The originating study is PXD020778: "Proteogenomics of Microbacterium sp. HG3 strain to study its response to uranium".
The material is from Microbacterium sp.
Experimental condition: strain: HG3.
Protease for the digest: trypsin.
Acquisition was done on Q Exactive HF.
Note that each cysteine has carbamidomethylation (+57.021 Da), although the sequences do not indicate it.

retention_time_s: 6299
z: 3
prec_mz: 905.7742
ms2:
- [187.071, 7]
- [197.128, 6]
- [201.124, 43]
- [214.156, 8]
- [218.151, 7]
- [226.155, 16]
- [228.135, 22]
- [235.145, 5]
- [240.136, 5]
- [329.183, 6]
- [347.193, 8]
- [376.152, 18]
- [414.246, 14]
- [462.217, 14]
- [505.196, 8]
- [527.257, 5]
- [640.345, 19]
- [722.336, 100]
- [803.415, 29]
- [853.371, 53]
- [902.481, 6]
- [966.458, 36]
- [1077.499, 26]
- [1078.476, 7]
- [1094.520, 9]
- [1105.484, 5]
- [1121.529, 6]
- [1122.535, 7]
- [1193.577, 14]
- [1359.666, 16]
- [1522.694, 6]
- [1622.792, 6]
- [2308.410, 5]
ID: SIADGEFPKWDLYVQIMPYDEAK - 0.90
Modifications: none
Chemical formula: C126H183N27O38S
Precursor mass error: +2.6 ppm
Bonds covered: 10 of 22
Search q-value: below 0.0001
Measured neutral mass: 2714.301 Da
Fragment annotation:
* 187.071 = int AD
* 201.124 = b2
* 218.151 = y2
* 226.155 = int PK
* 228.135 = int VQ
* 329.183 = y3-H2O
* 347.193 = y3
* 376.152 = int PYD
* 462.217 = y4
* 505.196 = int PYDE
* 640.345 = int PKWDL
* 722.336 = y6
* 803.415 = int PKWDLY
* 853.371 = y7
* 966.458 = y8
* 1077.499 = y9-NH3
* 1094.520 = y9
* 1193.577 = y10
* 1359.666 = b12
* 1522.694 = b13